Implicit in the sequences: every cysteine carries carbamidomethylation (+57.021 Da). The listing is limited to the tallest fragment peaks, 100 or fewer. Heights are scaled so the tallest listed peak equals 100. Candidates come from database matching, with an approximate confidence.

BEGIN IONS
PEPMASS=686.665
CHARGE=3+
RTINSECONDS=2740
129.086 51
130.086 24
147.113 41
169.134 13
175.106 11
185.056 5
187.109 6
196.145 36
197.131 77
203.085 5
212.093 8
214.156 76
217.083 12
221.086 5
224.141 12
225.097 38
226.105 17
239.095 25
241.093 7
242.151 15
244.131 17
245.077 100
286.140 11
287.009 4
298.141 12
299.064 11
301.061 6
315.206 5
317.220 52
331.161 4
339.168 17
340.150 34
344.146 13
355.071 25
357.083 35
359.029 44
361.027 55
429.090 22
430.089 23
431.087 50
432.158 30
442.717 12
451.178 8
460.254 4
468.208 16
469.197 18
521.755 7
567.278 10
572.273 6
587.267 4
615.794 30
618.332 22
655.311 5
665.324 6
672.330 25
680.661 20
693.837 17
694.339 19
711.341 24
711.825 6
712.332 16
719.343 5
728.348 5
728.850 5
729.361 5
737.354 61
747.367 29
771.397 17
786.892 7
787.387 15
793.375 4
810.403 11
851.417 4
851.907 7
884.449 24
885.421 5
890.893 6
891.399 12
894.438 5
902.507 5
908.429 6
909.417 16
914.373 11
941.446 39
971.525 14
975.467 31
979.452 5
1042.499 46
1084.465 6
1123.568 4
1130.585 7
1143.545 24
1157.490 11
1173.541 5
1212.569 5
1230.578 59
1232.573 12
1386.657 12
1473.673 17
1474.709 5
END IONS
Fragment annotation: 147.113 y1 +K | 317.220 y3 +GI | 618.332 y5 +WD | 747.367 y6 +E | 442.717 y7(2+) +H | 941.446 y8 +G | 1042.499 y9 +T | 521.755 y9(2+) | 1143.545 y10 +T | 572.273 y10(2+) | 1230.578 y11 +S | 615.794 y11(2+) | 665.324 y12(2+) +V | 1386.657 y13 +G | 693.837 y13(2+) | 1473.673 y14 +S | 737.354 y14(2+) | 786.892 y15(2+) +V | 851.417 y16(2+) +E | 242.151 b2 +QI | 672.330 b6 | 130.086 y1-17 | 729.361 y6-18 | 1212.569 y11-18 | 728.348 y14-18(2+) | 728.850 y14-17(2+) | 224.141 b2-18 | 339.168 b3-18 | 340.150 b3-17 | 468.208 b4-18 | 469.197 b4-17 | 567.278 b5-18 | 711.341 b7-18 | 810.403 b8-18 | 711.825 b14-18(2+) | 712.332 b14-17(2+) | 890.893 b17-18(2+) | 891.399 b17-17(2+) | 214.156 a2 | 680.661 prec-18(3+) | 187.109 internal VS | 217.083 internal DE-28 | 244.131 internal VSG | 245.077 internal DE | 286.140 internal DGI | 331.161 internal SGVS | 344.146 internal DEV | 694.339 y13(2+) 13C
Proposed sequence: QIDEVSGVSTTGHEWDGIK (prob. 99%)
Formula: C88H136N24O33; Calculated mass: 2056.9702 Da; Explained intensity: 55%; Bond coverage: 15 of 18; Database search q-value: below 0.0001; Protein's organism: Brucella abortus; Measured neutral mass: 2056.973 Da; Stretches of unproven order: Q1-I2, W15-D16, G17-I18

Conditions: Biological source: Brucella abortus. Sample conditions: strain: 104-M; material: cells. Protease for the digest: trypsin. The peptides were measured on Q Exactive.